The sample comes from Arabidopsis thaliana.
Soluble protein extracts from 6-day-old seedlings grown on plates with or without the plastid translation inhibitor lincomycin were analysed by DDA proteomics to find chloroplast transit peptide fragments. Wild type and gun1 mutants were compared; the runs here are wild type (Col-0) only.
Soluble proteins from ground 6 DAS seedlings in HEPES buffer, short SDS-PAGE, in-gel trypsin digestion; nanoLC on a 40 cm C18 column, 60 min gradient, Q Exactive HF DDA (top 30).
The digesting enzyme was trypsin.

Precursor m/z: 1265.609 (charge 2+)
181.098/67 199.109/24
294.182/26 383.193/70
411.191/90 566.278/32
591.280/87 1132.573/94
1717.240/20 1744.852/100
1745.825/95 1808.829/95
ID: [Gln->pyro-Glu]-QADLPTIPSTLEEELETNPFM[Oxidation]R (low)
Neutral mass: 2529.203 Da
Peak labels: [(383.19, "a4+"), (411.19, "b4+"), (566.28, "y4+"), (591.28, "b6-H2O+"), (1808.83, "y15+")]